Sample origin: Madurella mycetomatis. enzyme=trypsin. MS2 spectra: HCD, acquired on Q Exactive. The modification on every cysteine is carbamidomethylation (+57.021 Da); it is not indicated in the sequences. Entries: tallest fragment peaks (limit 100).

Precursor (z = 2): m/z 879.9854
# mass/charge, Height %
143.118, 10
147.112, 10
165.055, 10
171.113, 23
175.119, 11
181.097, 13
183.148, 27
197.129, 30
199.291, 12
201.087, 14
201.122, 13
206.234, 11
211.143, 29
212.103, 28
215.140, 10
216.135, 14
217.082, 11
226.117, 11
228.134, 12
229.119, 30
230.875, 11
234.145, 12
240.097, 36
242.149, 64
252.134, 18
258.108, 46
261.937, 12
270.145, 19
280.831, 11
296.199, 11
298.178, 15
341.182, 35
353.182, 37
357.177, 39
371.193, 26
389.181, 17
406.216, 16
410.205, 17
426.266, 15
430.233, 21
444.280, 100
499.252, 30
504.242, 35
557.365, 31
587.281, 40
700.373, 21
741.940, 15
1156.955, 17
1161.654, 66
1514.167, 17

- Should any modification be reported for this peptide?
  None to report.

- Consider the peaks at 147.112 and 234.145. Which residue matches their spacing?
  A residue mass of 87.032, that of serine (S), matches the observed gap of 87.033.

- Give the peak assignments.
  147.112 y1 | 234.145 y2 | 444.280 y4 | 557.365 y5 | 1161.654 y11 | 242.149 b3 | 371.193 b4 | 499.252 b5 | 216.135 y2-18 | 426.266 y4-18 | 353.182 b4-18 | 252.134 int PTA-18 | 270.145 int PTA | 298.178 int VPT | 341.182 int PTAA | 357.177 int VEQ | 504.242 int PTAAY

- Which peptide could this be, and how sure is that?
  AAVEQVPTAAYTLPLSK
Confidence: 0.99
Close rivals: none found

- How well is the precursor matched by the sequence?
  The computed m/z is 879.9855; the error is therefore -0.1 ppm.

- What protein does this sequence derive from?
  3-methyl-2-oxobutanoate dehydrogenase (2-methylpropanoyl-transferring) (MMYC01_206416, A0A175VZQ2), residues 256 to 272.

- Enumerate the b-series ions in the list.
  b3, b4 and b5.